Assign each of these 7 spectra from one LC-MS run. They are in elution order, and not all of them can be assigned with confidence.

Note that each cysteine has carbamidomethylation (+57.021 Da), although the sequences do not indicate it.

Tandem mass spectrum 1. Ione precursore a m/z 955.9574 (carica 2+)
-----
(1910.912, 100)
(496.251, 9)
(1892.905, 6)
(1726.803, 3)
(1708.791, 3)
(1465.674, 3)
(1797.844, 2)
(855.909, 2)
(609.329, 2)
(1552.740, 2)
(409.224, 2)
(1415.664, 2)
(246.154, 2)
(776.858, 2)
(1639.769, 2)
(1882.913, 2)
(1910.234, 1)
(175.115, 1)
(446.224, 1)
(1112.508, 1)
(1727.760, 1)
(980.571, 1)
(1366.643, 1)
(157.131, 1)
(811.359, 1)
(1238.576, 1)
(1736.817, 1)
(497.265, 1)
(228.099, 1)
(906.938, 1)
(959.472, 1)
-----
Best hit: IASSSTLSGKNY[Phospho]RSFGR
ID confidence: fair
Also possible: IASSSTLSGKNYRS[Phospho]FGR - speculative; IASSSTLS[Phospho]GKNYRSFGR - speculative
The site of the modification is ambiguous.
Labelled peaks for the leading candidate: 157.13 (a(2)); 446.22 (b(5)); 776.86 (y(13)(2+)); 1552.74 (y(13)); 1639.77 (y(14)); 1708.79 (y(15)-H2O); 1726.80 (y(15)); 1736.82 (b(16)); 1797.84 (y(16))

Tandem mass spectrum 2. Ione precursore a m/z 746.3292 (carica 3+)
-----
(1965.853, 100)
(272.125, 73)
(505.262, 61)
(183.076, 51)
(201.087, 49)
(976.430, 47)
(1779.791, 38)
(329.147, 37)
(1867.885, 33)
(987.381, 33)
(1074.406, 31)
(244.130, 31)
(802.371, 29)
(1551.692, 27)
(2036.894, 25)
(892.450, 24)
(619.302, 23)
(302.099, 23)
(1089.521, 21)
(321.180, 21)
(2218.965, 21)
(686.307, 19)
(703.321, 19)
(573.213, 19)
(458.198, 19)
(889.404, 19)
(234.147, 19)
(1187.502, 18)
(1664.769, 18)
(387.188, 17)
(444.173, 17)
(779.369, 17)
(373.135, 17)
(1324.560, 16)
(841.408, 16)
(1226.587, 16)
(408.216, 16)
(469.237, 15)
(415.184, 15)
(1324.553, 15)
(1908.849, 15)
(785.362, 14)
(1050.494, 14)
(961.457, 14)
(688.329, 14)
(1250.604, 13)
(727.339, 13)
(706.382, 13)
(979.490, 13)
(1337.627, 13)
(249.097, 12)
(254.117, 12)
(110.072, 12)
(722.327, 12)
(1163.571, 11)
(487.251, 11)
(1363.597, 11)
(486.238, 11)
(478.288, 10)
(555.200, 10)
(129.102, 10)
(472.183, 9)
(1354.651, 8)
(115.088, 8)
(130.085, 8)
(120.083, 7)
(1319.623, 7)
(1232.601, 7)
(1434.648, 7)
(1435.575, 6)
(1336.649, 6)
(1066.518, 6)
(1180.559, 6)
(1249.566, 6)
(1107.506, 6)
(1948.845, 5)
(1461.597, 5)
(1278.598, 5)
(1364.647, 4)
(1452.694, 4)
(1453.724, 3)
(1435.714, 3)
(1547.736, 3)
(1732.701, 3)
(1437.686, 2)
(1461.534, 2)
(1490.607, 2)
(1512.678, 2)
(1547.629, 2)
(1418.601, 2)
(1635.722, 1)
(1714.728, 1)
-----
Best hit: [Acetyl]-SAAGEDIVQHLSSNS[Phospho]NPSSSK
ID confidence: firm
Monoisotopic mass: 2235.9645 Da
Bond coverage: 18 of 20
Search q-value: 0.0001
Labelled peaks: 110.07 (imm(H)); 129.10 (y(1)-H2O); 130.09 (y(1)-NH3); 183.08 (b(2)-H2O); 201.09 (b(2)); 234.15 (y(2)); 244.13 (a(3)); 254.12 (b(3)-H2O); 272.13 (b(3)); 302.10 (internal GED); 321.18 (y(3)); 329.15 (b(4)); 373.14 (internal AGED); 408.22 (y(4)); 415.18 (internal GEDI); 487.25 (y(5)-H2O); 505.26 (y(5)); 555.20 (b(6)-H2O); 573.21 (b(6)); 619.30 (y(6)); 686.31 (b(7)); 688.33 (y(7)-H3PO4); 703.32 (y(20)(3+)); 785.36 (b(8)); 802.37 (y(8)-H3PO4); 841.41 (y(16)-H3PO4(2+)); 889.40 (y(9)-H3PO4); 976.43 (y(10)-H3PO4); 987.38 (y(9)); 1050.49 (b(10)); 1074.41 (y(10)); 1089.52 (y(11)-H3PO4); 1163.57 (b(11)); 1187.50 (y(11)); 1226.59 (y(12)-H3PO4); 1232.60 (b(12)-H2O); 1250.60 (b(12)); 1319.62 (b(13)-H2O); 1324.55 (y(12)); 1337.63 (b(13)); 1354.65 (y(13)-H3PO4); 1434.65 (b(14)-NH3); 1435.58 (y(13)-NH3); 1453.72 (y(14)-H3PO4); 1551.69 (y(14)); 1664.77 (y(15)); 1714.73 (b(16)-H2O); 1732.70 (b(16)); 1779.79 (y(16)); 1867.89 (y(18)-H3PO4); 1908.85 (y(17)); 1948.85 (y(18)-NH3); 1965.85 (y(18)); 2036.89 (y(19))

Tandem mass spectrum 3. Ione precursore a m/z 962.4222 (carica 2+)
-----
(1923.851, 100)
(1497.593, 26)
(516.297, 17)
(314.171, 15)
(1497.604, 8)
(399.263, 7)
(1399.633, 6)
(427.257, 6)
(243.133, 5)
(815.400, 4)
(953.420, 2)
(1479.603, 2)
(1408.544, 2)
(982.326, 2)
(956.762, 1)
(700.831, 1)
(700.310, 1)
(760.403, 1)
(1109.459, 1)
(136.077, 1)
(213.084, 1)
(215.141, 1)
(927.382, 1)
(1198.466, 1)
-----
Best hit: LEAIPDSSES[Phospho]PSDPFPR
ID confidence: fair
Also possible: LEAIPDSS[Phospho]ESPSDPFPR - speculative
The site of the modification is ambiguous.
Labelled peaks for the leading candidate: 215.14 (a(2)); 243.13 (b(2)); 314.17 (b(3)); 399.26 (a(4)); 427.26 (b(4)); 516.30 (y(4)); 700.31 (y(13)-H3PO4(2+)); 815.40 (y(7)); 953.42 (p-H2O(2+)); 1109.46 (b(10)); 1198.47 (y(10)); 1399.63 (y(13)-H3PO4); 1408.54 (b(13)); 1479.60 (y(13)-H2O); 1497.59 (y(13))

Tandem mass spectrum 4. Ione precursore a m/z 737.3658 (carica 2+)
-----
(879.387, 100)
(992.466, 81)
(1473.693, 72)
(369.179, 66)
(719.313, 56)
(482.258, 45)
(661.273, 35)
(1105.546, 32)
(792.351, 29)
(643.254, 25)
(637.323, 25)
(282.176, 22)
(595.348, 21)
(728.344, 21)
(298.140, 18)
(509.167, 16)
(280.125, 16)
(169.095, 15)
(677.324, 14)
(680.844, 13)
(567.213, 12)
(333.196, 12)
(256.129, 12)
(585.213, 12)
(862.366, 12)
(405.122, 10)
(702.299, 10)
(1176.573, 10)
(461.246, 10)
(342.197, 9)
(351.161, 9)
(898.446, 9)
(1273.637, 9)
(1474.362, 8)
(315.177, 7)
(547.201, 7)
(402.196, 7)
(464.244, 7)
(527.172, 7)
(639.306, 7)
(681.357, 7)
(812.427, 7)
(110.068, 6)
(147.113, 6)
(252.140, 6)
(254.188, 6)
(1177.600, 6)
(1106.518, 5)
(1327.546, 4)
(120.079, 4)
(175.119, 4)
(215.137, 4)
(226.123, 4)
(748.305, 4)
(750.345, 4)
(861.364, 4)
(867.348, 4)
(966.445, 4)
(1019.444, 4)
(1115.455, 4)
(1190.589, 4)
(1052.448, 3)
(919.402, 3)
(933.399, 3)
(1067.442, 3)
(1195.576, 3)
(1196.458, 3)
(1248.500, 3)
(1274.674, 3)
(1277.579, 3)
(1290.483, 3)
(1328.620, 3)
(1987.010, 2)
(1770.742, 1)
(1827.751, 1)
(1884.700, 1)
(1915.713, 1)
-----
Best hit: [Acetyl]-ASPALISDTDQWK
ID confidence: firm
Monoisotopic mass: 1472.7147 Da
Bond coverage: 12 of 12
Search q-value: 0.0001
Labelled peaks: 147.11 (y(1)); 169.10 (internal PA); 256.13 (internal SPA); 280.13 (b(3)-H2O); 298.14 (b(3)); 333.20 (y(2)); 351.16 (b(4)-H2O); 369.18 (b(4)); 461.25 (y(3)); 464.24 (b(5)-H2O); 482.26 (b(5)); 595.35 (b(6)); 637.32 (y(11)(2+)); 677.32 (y(5)); 680.84 (y(12)(2+)); 792.35 (y(6)); 861.36 (y(7)-H2O); 862.37 (y(7)-NH3); 879.39 (y(7)); 898.45 (b(9)); 992.47 (y(8)); 1105.55 (y(9)); 1176.57 (y(10)); 1273.64 (y(11))

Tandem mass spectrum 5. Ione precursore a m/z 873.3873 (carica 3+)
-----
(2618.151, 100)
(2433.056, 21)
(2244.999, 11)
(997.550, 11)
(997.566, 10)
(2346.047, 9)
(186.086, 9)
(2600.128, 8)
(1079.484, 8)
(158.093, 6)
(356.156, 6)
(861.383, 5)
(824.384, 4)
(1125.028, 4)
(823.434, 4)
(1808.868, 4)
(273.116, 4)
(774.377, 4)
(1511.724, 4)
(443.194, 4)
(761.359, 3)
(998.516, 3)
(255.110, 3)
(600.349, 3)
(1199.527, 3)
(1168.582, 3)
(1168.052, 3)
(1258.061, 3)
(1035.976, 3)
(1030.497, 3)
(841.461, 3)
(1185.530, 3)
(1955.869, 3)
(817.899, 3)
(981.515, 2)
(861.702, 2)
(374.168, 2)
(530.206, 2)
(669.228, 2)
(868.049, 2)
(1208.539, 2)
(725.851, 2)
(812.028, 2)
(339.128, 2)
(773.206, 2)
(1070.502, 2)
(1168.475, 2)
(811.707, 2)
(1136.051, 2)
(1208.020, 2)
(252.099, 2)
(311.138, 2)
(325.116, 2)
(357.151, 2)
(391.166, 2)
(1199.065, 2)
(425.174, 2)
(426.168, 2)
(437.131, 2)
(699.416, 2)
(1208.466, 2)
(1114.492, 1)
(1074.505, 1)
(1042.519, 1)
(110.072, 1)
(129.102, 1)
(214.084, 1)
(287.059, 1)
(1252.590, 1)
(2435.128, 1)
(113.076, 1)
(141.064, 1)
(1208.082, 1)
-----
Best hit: NASTSSDM[Oxidation]SSLASQGT[Phospho]PSNSAPLRR
ID confidence: fair
Also possible: NASTSSDM[Oxidation]SSLAS[Phospho]QGTPSNSAPLRR - speculative
The site of the modification is ambiguous.
Labelled peaks for the leading candidate: 158.09 (a(2)); 186.09 (b(2)); 255.11 (b(3)-H2O); 273.12 (b(3)); 356.16 (b(4)-H2O); 374.17 (b(4)); 437.13 (internal SSDM[Oxidation]); 443.19 (b(5)-H2O); 699.42 (y(6)); 725.85 (y(13)(2+)); 761.36 (y(14)(2+)); 817.90 (y(15)(2+)); 997.55 (y(9)); 1030.50 (y(20)-H3PO4(2+)); 1035.98 (y(19)(2+)); 1079.48 (y(20)(2+)); 1114.49 (y(21)-NH3(2+)); 1168.05 (y(23)-H3PO4(2+)); 1168.48 (b(12)); 1208.02 (y(23)-H2O(2+)); 1208.54 (y(23)-NH3(2+)); 1808.87 (y(17)); 1955.87 (y(18)); 2245.00 (y(21)); 2346.05 (y(22)); 2433.06 (y(23)); 2618.15 (p)

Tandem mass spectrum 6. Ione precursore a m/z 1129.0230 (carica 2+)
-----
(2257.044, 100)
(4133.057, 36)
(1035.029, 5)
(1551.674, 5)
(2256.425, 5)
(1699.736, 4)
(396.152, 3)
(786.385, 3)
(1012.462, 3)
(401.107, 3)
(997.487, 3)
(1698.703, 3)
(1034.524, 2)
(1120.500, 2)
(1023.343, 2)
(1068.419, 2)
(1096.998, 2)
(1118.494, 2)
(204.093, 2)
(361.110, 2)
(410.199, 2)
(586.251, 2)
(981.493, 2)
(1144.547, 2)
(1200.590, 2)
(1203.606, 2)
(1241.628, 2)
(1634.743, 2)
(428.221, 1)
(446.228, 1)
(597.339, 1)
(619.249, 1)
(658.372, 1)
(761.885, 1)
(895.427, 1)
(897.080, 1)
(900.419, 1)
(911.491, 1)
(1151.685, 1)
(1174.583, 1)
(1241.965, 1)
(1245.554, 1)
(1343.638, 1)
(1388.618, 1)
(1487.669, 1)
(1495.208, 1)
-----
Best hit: STGISLFYQM[Oxidation]TPESLEM[Oxidation]YK
ID confidence: good
Monoisotopic mass: 2256.0330 Da
Bond coverage: 8 of 18
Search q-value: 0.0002
Labelled peaks: 428.22 (b(5)-H2O); 446.23 (b(5)); 586.25 (y(4)); 786.39 (y(6)); 997.49 (b(9)); 1012.46 (y(8)); 1120.50 (p-NH3(2+)); 1144.55 (b(10)); 1388.62 (y(11)); 1551.67 (y(12)); 1634.74 (y(13)-CH4SO); 2257.04 (p)

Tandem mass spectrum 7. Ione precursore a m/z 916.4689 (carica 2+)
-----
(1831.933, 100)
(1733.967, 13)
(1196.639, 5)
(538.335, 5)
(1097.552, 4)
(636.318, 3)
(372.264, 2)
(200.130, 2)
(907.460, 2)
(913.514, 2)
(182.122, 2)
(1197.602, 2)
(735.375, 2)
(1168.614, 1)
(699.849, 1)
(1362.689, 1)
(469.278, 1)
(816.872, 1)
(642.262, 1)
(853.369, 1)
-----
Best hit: RDQTAVSPLEVPS[Phospho]PKK
ID confidence: tentative
Labelled peaks: 372.26 (y(3)); 538.34 (y(5)-H3PO4); 636.32 (y(5)); 1196.64 (b(11))

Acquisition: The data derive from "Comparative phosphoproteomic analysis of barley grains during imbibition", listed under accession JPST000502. Sample conditions: organism: Hordeum vulgare; strain: Golden Promise; material: embryo; extract: phosphopeptide enrichment (HAMMOC, titania). Peptides were generated by digestion with trypsin. For these measurements the instrument was TripleTOF 5600.